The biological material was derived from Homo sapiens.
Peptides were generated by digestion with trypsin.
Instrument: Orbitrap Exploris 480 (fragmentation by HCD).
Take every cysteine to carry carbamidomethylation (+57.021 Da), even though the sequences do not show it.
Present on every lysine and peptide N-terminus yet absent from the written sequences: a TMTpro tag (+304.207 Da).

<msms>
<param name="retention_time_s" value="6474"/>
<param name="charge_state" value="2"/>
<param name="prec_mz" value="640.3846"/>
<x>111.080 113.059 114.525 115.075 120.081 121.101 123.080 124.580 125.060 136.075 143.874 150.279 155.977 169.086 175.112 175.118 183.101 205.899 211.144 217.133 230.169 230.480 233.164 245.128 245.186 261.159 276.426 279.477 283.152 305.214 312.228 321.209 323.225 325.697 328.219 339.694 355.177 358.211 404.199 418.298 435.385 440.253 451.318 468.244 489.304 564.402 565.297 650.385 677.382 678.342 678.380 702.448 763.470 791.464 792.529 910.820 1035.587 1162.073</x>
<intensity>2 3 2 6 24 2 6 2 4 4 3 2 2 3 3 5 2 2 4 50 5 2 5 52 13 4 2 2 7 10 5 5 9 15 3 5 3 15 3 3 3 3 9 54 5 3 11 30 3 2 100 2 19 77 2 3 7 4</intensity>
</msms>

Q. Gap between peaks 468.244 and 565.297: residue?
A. Gap of 97.053 observed, consistent with residue mass 97.053 for proline (P).

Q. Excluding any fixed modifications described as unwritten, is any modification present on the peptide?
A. Yes. To report: dioxidation on M1.

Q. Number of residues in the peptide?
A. 8 residues in total.

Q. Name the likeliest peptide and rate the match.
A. M(diox)PIIPFLL
Est. probability: 90%

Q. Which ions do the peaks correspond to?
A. b3 = 678.380, b4 = 791.464, b1 = 468.244, internal PF = 245.128, internal PF-CO = 217.133, a3 = 650.385, imm F = 120.081, a4 = 763.470, internal IPF = 358.211, y2 = 245.186, b2 = 565.297, cleaved tag = 305.214, b6 = 1035.587, internal FL-CO = 233.164, y4 = 489.304, internal FL = 261.159, internal PI = 211.144, a1 = 440.253

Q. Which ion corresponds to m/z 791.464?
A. The m/z 791.464 peak is b4, meaning the first 4 residues (MPII), charge 1+.

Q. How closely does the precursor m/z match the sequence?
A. From the calculated m/z, 640.3864, an error of -2.8 ppm follows.

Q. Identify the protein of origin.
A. Very-long-chain enoyl-CoA reductase (TECR, Q9NZ01), residues 301 to 308.